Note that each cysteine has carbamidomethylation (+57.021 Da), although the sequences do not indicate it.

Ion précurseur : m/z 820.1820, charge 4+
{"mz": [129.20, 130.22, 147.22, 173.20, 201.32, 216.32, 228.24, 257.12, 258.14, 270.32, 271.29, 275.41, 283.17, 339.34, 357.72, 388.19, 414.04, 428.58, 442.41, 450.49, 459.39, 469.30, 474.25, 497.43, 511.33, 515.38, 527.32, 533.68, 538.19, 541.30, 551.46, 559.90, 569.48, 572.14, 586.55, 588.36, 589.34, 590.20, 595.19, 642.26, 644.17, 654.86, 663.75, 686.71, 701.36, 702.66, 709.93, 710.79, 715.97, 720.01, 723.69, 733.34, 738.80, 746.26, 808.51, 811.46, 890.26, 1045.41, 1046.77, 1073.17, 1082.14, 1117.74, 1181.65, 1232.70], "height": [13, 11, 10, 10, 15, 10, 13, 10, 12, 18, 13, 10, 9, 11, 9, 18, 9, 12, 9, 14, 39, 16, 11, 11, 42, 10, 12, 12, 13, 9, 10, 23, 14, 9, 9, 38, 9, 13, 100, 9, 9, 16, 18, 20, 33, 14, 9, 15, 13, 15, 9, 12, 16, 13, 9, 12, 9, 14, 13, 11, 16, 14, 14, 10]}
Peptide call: KKPTPIQLN[Deamidated]PAPDGSAVNGTSSAETNLEALQK - weak, 40% or KKPTPIQ[Deamidated]LNPAPDGSAVNGTSSAETNLEALQK - very weak, 30% or KKPTPIQLNPAPDGSAVN[Deamidated]GTSSAETNLEALQK - very weak, 10%
Protein: Dual specificity mitogen-activated protein kinase kinase 1 (Map2k1, P31938)
Taxon: Mus musculus
Neutral mass: 3276.699 Da
Marked peaks for the first candidate: y1+ at 147.22; b4++ at 228.24; b2+ or y2-H2O+ at 257.12; y2-NH3+ at 258.14; y3+ at 388.19; y4+ at 459.39; b9++ at 511.33; b10++ at 559.90; y5+ at 588.36; y5+ isotope at 589.34; b11++ at 595.19; b12++ at 644.17; y6+ at 701.36; y9+ at 1045.41; b24++ at 1181.65

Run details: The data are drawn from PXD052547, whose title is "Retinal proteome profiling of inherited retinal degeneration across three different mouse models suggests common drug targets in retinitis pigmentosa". The sample was taken from Mus musculus. Recorded for this sample: material: retina; genotype: RhoP23H/WT heterozygous; health: retinitis pigmentosa model (autosomal dominant). Protein cleavage by trypsin. The measurements used Orbitrap Fusion Lumos as the mass spectrometer and HCD for fragmentation. The fragment scans are low resolution (about ±0.5 m/z).